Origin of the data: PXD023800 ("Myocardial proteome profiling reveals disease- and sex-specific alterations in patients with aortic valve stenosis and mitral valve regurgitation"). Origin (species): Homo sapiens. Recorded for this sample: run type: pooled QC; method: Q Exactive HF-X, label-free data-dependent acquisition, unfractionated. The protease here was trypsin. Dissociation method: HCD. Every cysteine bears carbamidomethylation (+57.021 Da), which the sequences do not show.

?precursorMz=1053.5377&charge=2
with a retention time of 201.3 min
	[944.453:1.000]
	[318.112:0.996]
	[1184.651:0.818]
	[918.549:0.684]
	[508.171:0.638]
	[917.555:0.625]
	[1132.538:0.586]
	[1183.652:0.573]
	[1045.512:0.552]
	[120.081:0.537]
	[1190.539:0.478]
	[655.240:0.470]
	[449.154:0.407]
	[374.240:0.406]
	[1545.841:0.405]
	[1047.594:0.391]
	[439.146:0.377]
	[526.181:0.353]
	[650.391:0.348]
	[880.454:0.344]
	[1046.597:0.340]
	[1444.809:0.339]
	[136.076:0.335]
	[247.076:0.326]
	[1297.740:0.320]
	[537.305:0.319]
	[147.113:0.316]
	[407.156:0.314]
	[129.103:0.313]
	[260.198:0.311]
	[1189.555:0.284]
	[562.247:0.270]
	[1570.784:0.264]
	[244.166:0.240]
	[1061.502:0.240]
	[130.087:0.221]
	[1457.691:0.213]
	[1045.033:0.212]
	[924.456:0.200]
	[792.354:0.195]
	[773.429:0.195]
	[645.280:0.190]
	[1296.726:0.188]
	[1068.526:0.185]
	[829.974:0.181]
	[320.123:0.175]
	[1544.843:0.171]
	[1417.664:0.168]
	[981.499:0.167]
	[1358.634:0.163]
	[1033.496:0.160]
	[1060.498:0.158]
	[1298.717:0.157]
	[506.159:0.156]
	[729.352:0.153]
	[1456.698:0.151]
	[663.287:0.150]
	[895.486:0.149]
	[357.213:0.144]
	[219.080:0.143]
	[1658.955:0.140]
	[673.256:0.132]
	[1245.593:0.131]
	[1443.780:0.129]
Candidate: DMAMLTFLHEPAVLYNLK
Certainty: firm
Chemical formula: C97H152N22O26S2
Calculated monoisotopic mass: 2105.0690 Da
Precursor error: -3.8 ppm
Explained intensity: 48%
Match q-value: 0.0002
Source protein: Myosin-7 (MYH7, P12883)
Residues: 89-106
Taxon: Homo sapiens
Observed mass: 2105.061 Da
Order not fixed by the main ion series: D1-M2, P11-V13
Matched peaks: imm F at 120.081; y1-H2O at 129.103; y1-NH3 at 130.087; imm Y at 136.076; y1 at 147.113; a2 at 219.080; b2 at 247.076; y2 at 260.198; b3 at 318.112; y3-NH3 at 357.213; y3 at 374.240; b4 at 449.154; y4 at 537.305; b6-H2O at 645.280; y5 at 650.391; b6 at 663.287; b7-H2O at 792.354; y8 at 917.555; p-NH3^2+ at 1045.033; y9 at 1046.597; y9 13C at 1047.594; b9 at 1060.498; y10 at 1183.652; y10 13C at 1184.651; b10 at 1189.555; y11 at 1296.726; b13 at 1456.698; b13 13C at 1457.691; y13 at 1544.843